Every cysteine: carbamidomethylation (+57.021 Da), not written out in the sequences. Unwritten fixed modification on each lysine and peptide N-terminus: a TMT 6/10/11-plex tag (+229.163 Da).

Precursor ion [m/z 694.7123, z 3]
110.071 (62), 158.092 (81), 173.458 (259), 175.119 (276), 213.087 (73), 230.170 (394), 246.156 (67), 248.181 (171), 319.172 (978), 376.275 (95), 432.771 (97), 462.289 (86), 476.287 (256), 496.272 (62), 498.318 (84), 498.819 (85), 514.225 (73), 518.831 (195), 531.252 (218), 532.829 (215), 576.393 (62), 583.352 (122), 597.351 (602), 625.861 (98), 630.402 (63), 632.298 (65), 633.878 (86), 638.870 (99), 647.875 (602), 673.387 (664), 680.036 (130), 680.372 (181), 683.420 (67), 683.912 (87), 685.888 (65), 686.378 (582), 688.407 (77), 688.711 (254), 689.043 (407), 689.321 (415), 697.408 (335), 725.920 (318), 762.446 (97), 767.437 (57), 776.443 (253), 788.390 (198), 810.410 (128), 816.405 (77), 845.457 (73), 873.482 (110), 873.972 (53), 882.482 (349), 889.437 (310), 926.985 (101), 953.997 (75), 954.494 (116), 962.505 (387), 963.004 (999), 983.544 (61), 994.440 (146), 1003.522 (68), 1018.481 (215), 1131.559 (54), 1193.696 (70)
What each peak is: 158.092 is y(1)-NH3, 175.119 is y(1), 213.087 is PD internal, 230.170 is intact tag, 319.172 is y(3), 432.771 is b(3) 2+, 476.287 is b(4) 2+, 514.225 is y(5)-NH3, 531.252 is y(5), 532.829 is b(5) 2+, 597.351 is b(6) 2+, 632.298 is y(6), 638.870 is b(7)-H2O 2+, 647.875 is b(7) 2+, 688.407 is b(8)-H2O 2+, 688.711 is prec-H2O 3+, 689.043 is prec-NH3 3+, 689.321 is y(7), 697.408 is b(8) 2+, 725.920 is b(9) 2+, 767.437 is b(10)-H2O 2+, 776.443 is b(10) 2+, 788.390 is y(8), 845.457 is y(14) 2+, 873.482 is b(12)-H2O 2+, 873.972 is b(12)-NH3 2+, 882.482 is b(12) 2+, 889.437 is y(9), 1018.481 is y(10), 1131.559 is y(11), 1193.696 is b(6)
Candidates, best first:
1) YKNSLETVGTPDSGR (prob. 99%)
Precursor error: -0.4 ppm
Share of listed intensity explained: 57%
Source protein: Synaptotagmin-7 (SYT7, O43581)
Taxon: Homo sapiens
Measured neutral mass: 2081.115 Da
Stretches of unproven order: K2-N3, P11-D12, S13-G14

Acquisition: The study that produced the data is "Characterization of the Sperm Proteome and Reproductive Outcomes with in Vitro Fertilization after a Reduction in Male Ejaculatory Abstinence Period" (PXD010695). Source organism: Homo sapiens. Recorded for this sample: material: sperm from semen; clinical group: normal. Peptides were generated by digestion with trypsin. The measurements used Orbitrap Fusion as the mass spectrometer and HCD for fragmentation.